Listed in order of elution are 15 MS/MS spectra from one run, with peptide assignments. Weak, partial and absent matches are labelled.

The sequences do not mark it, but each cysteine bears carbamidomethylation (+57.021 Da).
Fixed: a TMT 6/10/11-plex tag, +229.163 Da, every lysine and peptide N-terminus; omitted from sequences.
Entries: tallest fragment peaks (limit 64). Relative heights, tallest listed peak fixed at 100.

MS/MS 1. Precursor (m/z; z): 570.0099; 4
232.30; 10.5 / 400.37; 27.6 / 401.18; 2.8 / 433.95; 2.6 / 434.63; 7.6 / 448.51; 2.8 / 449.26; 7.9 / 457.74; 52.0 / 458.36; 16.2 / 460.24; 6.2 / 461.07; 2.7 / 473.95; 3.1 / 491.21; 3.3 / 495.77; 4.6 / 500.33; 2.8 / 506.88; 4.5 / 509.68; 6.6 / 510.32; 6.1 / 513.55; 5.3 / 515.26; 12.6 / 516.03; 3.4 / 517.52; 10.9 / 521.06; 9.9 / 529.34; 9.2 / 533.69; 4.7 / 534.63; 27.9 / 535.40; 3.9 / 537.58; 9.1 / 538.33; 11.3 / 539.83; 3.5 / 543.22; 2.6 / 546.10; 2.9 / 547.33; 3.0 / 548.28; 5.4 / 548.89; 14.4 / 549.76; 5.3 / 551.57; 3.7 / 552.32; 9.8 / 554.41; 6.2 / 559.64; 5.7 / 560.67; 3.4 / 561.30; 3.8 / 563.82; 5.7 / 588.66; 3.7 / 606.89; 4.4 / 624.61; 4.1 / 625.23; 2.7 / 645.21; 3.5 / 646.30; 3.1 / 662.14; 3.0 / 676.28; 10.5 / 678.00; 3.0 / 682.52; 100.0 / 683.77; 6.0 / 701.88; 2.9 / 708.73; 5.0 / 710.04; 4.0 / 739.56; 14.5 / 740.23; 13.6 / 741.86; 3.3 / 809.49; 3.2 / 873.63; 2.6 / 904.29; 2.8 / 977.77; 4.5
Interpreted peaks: {"232.30": "y2", "457.74": "y8^2+", "460.24": "b2", "515.26": "y5 or y9^2+", "529.34": "b3-H2O", "534.63": "y14^3+", "547.33": "b3", "676.28": "b4", "682.52": "b10^2+", "740.23": "b11^2+"}
Peptide candidates:
1. DDSESVDRDDDRQPGEGR (0.98)

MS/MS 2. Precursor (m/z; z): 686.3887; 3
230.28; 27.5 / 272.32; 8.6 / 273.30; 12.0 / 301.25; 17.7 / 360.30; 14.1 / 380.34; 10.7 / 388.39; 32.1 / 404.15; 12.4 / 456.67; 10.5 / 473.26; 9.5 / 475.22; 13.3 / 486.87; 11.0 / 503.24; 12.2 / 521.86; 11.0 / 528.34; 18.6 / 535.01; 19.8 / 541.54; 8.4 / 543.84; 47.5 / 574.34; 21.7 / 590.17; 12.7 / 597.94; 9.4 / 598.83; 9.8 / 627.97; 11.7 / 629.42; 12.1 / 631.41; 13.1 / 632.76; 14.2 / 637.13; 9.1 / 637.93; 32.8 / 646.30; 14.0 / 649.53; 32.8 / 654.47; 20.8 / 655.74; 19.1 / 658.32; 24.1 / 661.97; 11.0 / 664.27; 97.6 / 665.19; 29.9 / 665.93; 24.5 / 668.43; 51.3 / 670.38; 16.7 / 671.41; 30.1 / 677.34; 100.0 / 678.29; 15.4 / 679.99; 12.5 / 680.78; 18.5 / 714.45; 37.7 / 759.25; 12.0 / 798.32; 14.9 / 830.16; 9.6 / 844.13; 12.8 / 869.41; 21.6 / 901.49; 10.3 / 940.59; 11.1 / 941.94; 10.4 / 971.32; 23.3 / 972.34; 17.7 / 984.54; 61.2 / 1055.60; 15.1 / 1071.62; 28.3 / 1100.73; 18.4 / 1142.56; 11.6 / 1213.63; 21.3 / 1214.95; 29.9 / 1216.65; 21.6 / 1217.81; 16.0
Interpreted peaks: nothing assigned
Peptide candidates: no peptide assigned

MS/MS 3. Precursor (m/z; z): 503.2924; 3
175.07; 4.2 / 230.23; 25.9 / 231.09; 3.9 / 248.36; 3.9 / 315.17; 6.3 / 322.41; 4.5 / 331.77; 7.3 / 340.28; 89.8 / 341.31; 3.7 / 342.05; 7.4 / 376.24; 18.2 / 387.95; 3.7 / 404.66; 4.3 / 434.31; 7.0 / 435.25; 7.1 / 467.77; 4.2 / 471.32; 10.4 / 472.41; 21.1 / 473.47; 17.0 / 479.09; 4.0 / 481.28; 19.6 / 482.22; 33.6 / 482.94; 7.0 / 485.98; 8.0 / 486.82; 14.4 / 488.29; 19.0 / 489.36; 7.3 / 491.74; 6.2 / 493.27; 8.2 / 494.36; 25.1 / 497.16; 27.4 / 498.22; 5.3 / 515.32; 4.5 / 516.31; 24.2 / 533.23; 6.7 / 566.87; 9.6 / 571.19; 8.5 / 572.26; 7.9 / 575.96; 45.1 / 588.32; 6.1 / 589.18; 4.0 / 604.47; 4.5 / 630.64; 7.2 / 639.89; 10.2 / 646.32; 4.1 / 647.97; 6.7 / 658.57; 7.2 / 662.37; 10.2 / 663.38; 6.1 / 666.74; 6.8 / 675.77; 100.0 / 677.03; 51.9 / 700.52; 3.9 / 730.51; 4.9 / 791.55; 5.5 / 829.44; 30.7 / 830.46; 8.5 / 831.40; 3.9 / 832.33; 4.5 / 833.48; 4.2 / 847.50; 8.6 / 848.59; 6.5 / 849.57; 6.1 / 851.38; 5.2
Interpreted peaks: {"340.28": "y3^2+", "376.24": "y1", "497.16": "y6^2+", "516.31": "b3", "566.87": "b8^2+", "604.47": "y8^2+", "662.37": "y3-NH3", "700.52": "b5", "829.44": "b6", "830.46": "b6 13C"}
Peptide candidates:
1. ASQPSEFRK (0.70)

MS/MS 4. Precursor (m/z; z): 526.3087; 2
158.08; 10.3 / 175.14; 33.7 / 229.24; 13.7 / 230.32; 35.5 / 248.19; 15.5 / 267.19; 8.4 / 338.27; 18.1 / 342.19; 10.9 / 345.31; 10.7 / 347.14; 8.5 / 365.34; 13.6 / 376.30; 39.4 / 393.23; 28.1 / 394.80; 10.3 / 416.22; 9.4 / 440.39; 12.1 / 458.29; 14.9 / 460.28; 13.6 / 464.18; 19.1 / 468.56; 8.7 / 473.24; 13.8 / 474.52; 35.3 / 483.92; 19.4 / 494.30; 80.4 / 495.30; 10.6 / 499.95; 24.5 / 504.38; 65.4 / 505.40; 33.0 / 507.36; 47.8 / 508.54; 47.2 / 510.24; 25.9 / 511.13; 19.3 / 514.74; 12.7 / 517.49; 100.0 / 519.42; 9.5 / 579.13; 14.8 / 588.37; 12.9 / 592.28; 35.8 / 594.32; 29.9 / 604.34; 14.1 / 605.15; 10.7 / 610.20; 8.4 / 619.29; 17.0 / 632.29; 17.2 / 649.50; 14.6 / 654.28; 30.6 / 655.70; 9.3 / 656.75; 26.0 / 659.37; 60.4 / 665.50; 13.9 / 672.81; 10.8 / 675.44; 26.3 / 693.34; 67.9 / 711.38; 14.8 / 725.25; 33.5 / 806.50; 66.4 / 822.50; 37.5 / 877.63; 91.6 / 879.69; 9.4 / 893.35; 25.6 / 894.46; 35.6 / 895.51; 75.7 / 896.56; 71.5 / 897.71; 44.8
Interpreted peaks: {"158.08": "y1-NH3", "175.14": "y1", "342.19": "y3-NH3", "393.23": "b1", "460.28": "y4", "464.18": "b2", "517.49": "precursor-H2O^2+", "588.37": "y5", "592.28": "b3", "659.37": "y6", "675.44": "b4-H2O", "693.34": "b4", "806.50": "b5", "877.63": "b6"}
Peptide candidates:
1. YAQTLAR (0.90)

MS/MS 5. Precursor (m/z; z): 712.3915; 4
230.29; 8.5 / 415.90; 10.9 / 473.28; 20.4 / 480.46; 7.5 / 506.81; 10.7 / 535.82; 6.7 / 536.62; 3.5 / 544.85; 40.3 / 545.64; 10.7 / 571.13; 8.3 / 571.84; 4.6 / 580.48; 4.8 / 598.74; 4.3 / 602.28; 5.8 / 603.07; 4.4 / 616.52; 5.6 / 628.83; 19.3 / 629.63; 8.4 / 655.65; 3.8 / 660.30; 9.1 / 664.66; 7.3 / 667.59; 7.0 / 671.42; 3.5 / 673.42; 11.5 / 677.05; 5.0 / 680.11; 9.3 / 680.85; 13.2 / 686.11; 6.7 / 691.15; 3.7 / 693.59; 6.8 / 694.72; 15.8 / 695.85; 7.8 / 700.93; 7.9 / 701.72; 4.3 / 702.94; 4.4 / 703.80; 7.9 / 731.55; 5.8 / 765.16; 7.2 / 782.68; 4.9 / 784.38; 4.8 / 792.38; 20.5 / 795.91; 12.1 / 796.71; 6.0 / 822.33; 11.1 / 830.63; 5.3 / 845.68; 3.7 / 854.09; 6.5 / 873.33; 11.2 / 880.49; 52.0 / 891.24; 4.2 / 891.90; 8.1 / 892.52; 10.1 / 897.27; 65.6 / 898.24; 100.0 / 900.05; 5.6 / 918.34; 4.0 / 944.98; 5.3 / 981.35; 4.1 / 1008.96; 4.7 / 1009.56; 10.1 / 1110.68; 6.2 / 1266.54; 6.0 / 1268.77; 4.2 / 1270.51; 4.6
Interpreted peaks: nothing assigned
Peptide candidates: none found

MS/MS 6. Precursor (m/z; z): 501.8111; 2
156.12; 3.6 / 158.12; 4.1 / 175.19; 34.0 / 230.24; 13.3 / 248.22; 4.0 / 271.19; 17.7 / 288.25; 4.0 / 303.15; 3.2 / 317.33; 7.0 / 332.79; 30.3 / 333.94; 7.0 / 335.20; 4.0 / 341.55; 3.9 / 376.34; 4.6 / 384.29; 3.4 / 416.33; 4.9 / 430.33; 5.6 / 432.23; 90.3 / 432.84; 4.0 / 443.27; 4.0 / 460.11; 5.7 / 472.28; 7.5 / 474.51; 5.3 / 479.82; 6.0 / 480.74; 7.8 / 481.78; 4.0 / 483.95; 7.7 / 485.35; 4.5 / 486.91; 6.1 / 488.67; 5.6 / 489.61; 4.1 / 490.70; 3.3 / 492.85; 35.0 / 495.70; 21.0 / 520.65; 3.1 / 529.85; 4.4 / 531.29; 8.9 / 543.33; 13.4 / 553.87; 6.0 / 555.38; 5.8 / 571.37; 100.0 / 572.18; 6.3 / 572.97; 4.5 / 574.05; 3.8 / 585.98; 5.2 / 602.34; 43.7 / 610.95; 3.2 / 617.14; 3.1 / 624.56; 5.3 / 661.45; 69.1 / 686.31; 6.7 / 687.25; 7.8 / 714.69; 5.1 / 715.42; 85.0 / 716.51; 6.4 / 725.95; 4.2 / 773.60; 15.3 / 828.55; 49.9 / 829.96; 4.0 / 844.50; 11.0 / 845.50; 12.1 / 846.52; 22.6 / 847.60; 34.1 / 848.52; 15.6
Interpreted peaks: {"158.12": "y1-NH3", "175.19": "y1", "271.19": "y2-NH3", "288.25": "y2", "317.33": "b1", "384.29": "y3-NH3", "432.23": "b2", "472.28": "y4", "492.85": "precursor-H2O^2+", "531.29": "b3", "571.37": "y5", "572.18": "y5 13C", "602.34": "b4", "715.42": "b5", "716.51": "b5 13C", "828.55": "b6"}
Peptide candidates:
1. SDVAIIR (0.90)

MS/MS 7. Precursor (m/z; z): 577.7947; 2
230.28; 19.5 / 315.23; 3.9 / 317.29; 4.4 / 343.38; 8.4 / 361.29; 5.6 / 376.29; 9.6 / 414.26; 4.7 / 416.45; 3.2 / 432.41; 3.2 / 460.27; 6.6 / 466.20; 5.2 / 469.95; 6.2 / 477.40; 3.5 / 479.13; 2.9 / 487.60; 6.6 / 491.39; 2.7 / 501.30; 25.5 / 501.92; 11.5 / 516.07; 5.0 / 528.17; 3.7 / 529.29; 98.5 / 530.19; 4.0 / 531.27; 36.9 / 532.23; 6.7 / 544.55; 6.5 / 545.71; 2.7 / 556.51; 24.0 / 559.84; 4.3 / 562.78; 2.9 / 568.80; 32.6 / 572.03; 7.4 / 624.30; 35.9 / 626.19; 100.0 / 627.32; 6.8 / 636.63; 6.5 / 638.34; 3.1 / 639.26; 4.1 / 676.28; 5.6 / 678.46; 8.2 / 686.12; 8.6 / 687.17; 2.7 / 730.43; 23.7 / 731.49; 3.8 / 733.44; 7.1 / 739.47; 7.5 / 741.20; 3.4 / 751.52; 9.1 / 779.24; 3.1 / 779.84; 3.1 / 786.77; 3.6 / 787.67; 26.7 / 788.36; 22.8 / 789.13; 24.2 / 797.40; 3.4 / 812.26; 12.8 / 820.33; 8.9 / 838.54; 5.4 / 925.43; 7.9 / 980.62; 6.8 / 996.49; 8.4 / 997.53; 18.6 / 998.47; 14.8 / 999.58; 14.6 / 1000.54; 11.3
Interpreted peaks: {"315.23": "a1", "343.38": "b1", "414.26": "b2", "479.13": "y4", "501.30": "a3", "529.29": "b3", "530.19": "b3 13C", "568.80": "precursor-H2O^2+", "626.19": "y5", "627.32": "y5 13C", "676.28": "b4", "733.44": "b5", "741.20": "y6", "812.26": "y7", "820.33": "b6"}
Peptide candidates:
1. LADFGSCR (0.90)
2. LADFGCSR (0.05)
More than one sequence is compatible with the scan.

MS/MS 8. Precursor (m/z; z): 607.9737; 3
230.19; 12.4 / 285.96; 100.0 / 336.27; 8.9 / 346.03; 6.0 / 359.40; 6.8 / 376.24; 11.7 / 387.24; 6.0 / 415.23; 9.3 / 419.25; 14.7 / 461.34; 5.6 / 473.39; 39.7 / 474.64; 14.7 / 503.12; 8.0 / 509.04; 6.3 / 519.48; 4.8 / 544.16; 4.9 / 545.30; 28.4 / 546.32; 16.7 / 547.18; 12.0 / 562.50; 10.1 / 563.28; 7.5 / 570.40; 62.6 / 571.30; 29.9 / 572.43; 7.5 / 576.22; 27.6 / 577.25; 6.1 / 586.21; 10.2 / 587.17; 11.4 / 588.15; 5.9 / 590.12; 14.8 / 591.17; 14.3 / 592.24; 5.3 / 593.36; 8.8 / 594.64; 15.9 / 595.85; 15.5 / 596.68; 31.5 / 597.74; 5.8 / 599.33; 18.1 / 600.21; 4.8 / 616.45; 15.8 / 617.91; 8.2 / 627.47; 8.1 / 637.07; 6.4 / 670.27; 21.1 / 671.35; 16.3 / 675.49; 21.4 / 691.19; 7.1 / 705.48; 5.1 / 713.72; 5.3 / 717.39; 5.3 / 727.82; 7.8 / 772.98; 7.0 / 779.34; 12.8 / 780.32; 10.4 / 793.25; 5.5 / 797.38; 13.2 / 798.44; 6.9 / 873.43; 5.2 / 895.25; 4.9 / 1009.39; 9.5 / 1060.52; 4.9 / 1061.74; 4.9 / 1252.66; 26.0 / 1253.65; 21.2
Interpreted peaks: {"285.96": "y3^2+", "376.24": "y1", "473.39": "y2", "545.30": "b2", "570.40": "y3", "571.30": "y3 13C", "616.45": "b3", "617.91": "b8-H2O^2+", "675.49": "b9^2+", "779.34": "b4", "1009.39": "b6", "1252.66": "b8", "1253.65": "b8 13C"}
Peptide candidates:
1. EWAYDDDQPPK (0.98)

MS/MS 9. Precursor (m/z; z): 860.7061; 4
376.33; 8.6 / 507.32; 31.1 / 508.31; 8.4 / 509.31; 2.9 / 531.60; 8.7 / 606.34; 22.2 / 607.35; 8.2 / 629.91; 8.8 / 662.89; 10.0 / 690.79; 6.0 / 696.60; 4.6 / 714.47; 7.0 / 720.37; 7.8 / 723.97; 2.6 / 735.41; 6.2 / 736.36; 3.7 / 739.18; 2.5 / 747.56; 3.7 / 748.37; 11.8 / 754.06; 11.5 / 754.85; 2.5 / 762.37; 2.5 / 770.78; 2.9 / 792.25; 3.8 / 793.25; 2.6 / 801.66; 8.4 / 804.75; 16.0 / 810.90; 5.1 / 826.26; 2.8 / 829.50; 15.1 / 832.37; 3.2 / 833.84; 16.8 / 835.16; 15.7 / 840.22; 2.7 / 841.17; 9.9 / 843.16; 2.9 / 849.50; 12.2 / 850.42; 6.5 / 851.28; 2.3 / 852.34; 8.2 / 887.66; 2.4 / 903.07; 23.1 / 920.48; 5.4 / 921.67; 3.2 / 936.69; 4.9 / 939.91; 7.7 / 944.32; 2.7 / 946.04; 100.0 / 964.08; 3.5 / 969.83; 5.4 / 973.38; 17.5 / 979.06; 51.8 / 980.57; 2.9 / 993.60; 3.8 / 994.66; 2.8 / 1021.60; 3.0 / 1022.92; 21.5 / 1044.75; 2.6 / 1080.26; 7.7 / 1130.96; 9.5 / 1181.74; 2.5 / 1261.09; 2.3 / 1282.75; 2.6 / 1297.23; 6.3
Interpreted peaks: {"376.33": "y1", "507.32": "y2", "508.31": "y2 13C", "531.60": "b5^2+", "606.34": "y3", "607.35": "y3 13C", "629.91": "b13^3+", "662.89": "b14^3+", "723.97": "b9^2+", "735.41": "y4", "736.36": "y4 13C", "754.06": "b17^3+", "829.50": "b3-H2O", "835.16": "y13^2+", "841.17": "b19^3+", "849.50": "y5", "850.42": "y5 13C", "920.48": "y6", "921.67": "y6 13C", "944.32": "b13^2+", "993.60": "b14^2+", "1021.60": "y7", "1282.75": "y9", "1297.23": "y22^2+"}
Peptide candidates:
1. KIFVDGTLNHMGDVTATCTANEVMK (0.99)

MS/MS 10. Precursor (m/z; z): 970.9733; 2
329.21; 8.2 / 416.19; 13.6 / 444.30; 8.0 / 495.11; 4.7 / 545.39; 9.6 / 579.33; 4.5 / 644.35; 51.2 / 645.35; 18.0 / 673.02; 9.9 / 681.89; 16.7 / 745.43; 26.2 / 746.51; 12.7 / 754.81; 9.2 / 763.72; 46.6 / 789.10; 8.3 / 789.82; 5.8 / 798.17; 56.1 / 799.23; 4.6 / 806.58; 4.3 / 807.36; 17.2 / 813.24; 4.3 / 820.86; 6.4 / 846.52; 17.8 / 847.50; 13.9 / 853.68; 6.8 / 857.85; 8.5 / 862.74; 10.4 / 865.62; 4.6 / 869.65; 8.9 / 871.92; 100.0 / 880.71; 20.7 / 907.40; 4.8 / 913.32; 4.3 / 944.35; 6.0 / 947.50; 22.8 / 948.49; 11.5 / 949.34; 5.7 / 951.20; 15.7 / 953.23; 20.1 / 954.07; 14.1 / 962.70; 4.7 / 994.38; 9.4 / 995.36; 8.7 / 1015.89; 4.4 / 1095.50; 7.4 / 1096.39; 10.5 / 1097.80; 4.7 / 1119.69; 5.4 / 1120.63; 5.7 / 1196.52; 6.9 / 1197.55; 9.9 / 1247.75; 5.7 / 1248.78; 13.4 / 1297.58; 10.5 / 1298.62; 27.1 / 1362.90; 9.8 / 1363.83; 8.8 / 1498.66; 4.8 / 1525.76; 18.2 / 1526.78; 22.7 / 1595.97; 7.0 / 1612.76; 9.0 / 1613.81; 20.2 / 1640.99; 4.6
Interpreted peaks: nothing assigned
Peptide candidates: no peptide assigned

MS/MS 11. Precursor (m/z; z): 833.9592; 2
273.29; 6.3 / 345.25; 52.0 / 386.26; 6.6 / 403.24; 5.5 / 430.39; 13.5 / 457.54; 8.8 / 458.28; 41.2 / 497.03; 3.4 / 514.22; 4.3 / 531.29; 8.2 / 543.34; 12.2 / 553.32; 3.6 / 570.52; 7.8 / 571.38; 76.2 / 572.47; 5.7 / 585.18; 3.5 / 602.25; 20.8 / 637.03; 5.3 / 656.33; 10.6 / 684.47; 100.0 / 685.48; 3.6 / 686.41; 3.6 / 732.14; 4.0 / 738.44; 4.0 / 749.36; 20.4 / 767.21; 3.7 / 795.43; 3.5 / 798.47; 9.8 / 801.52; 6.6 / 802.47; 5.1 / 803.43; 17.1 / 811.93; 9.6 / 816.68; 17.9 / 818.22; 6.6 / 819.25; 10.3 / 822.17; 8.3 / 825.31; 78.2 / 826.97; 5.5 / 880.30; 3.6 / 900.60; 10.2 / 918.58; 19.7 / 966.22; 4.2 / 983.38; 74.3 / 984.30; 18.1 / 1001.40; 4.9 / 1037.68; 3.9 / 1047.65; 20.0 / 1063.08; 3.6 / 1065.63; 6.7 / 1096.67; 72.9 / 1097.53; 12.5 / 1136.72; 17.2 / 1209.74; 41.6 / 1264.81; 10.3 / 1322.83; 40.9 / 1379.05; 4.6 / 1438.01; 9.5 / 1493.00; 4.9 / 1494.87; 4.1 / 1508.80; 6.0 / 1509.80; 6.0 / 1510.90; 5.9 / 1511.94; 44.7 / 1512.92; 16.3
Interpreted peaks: nothing assigned
Peptide candidates: unknown

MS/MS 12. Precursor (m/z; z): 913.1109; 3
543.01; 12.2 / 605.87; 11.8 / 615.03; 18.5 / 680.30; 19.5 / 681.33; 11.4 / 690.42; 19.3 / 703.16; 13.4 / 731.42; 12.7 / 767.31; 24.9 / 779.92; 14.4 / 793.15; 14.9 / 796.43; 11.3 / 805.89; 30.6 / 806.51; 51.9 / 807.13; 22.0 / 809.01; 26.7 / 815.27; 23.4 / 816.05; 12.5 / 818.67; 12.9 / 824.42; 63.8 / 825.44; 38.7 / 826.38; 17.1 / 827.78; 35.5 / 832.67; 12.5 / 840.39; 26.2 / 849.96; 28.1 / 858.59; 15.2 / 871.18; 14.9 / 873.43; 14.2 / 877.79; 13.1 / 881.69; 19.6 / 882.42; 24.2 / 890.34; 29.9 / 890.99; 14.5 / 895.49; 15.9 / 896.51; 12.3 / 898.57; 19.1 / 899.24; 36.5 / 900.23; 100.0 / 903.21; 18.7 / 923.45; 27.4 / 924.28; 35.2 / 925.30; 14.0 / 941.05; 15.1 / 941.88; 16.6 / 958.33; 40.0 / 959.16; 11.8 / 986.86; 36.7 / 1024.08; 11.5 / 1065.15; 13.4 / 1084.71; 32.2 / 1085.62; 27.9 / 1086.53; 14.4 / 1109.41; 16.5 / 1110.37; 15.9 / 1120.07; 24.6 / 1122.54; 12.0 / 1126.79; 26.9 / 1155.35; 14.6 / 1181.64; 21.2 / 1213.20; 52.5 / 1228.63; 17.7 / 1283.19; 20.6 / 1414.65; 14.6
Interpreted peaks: {"680.30": "y5", "681.33": "y5 13C", "690.42": "b4", "767.31": "y6", "805.89": "b13-H2O^2+", "824.42": "y7", "825.44": "y7 13C", "827.78": "y15^2+", "858.59": "b14^2+", "871.18": "y16^2+", "899.24": "y17^2+ or b15-H2O^2+", "923.45": "y8", "1084.71": "b8", "1085.62": "b8 13C", "1109.41": "y10", "1181.64": "b9"}
Peptide candidates:
1. TVLFSYGSPCDTASVVGSFDGWR (0.95)

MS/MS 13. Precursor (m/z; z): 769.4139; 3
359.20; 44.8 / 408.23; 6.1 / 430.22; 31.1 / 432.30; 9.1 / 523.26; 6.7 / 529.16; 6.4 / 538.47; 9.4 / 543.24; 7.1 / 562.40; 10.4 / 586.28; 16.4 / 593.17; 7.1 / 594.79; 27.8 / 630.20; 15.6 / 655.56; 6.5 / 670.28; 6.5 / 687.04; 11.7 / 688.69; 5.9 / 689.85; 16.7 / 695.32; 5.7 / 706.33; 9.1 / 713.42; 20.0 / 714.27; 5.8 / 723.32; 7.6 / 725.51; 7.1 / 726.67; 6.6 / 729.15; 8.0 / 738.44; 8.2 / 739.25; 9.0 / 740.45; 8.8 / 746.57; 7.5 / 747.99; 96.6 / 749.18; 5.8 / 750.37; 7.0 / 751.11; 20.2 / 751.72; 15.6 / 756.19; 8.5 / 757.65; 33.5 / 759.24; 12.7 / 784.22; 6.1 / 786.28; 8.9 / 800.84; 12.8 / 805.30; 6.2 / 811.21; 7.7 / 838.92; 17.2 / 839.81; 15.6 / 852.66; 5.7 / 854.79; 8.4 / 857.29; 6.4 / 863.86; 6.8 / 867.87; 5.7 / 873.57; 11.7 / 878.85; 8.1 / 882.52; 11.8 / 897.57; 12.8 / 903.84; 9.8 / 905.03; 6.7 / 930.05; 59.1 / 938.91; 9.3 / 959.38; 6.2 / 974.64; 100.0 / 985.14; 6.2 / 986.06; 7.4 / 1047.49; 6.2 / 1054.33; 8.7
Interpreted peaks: {"359.20": "y3 or b1", "430.22": "y4", "543.24": "y5", "630.20": "y6", "759.24": "y7", "838.92": "b13^2+", "873.57": "b14-H2O^2+", "882.52": "b14^2+", "897.57": "b7", "930.05": "b15-H2O^2+", "938.91": "b15^2+", "974.64": "y18^2+ or b16^2+"}
Peptide candidates:
1. EGAPSILFFDQIESLAPSR (0.85)

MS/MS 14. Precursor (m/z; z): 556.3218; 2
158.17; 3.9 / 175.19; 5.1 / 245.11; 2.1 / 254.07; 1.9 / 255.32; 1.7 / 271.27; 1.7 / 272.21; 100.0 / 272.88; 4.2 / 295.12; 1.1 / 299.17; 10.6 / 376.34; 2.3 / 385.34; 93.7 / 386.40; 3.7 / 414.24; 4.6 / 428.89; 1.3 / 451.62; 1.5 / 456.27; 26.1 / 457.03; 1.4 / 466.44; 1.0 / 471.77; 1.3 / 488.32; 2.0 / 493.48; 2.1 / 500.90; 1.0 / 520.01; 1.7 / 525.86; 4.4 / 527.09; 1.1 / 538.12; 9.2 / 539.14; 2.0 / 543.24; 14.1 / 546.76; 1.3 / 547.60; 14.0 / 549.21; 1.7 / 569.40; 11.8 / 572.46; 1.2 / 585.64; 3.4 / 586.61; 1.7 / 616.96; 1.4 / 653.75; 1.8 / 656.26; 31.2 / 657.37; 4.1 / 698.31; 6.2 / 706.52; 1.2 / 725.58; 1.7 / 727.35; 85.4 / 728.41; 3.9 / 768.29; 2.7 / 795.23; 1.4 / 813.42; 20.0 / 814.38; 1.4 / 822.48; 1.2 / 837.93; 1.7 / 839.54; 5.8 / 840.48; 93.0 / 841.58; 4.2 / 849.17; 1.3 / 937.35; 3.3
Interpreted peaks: nothing assigned
Peptide candidates: unassigned

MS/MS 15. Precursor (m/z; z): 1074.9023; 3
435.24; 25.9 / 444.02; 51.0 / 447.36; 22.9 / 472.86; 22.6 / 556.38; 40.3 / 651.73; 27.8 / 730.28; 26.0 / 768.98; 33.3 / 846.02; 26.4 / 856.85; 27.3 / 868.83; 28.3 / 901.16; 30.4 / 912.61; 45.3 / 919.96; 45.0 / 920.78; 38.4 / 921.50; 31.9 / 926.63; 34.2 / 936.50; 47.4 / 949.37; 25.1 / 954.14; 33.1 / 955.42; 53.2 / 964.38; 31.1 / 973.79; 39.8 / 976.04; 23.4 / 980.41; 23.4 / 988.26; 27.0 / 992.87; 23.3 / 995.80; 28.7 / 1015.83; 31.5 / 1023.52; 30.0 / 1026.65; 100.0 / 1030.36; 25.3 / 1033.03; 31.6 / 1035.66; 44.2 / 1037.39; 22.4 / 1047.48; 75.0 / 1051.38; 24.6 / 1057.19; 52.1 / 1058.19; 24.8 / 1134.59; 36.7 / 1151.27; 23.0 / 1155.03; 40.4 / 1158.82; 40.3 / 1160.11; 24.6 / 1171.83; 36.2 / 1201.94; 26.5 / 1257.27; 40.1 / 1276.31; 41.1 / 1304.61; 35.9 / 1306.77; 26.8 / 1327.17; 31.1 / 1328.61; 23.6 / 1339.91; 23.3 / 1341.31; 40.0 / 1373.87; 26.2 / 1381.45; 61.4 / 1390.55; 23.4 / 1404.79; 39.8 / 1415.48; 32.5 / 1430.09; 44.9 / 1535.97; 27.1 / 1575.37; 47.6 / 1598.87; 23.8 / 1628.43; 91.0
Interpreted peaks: nothing assigned
Peptide candidates: unassigned

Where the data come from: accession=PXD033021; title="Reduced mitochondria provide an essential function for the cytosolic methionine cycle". In terms of species, the sample is from Paratrimastix pyriformis. Sample conditions: material: cells; tmt channels: differential centrifugation subcellular fractions (LOPIT). Proteins were digested with trypsin. MS instrument: Orbitrap Fusion | fragmentation: CID. Fragment tolerance: 0.5 m/z.